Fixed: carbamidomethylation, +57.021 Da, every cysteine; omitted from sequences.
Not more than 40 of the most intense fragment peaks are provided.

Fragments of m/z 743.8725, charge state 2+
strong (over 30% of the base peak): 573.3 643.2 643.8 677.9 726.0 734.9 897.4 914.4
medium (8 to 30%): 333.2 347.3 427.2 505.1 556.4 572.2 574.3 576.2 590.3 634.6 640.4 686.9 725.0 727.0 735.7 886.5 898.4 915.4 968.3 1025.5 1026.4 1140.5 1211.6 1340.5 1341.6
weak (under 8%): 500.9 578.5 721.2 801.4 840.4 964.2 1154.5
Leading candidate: RLEETDGLPEAEK, probability 90%
PTMs: none | Intensity explained: 48% | Backbone bonds with an ion: 5 of 12 | Source protein: fructose-bisphosphatase (KP509_15G024400, A0A8T2T5I1) | Location: 205-217 | Precursor neutral mass: 1485.730 Da | Order not shown by the fragments: R1-G7, P9-E10
Peak identities: 347.3 is y3+ | 573.3 is y5+ | 574.3 is y5+ isotope | 734.9 is p-H2O++ | 801.4 is b7+ | 840.4 is y8-H2O+ | 886.5 is a8+ | 897.4 is b8-NH3+ | 898.4 is b8-NH3+ isotope | 914.4 is b8+ | 915.4 is b8+ isotope | 1140.5 is b10+ | 1211.6 is b11+ | 1340.5 is b12+ | 1341.6 is b12+ isotope

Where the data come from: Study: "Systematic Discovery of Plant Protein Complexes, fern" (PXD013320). Sample from Ceratopteris richardii. Recorded for this sample: run type: fraction series; material: frond extract; extract: native extract, size exclusion chromatography. The protease here was trypsin. Instrument = Orbitrap Fusion. Fragment m/z values are accurate only to about 0.5.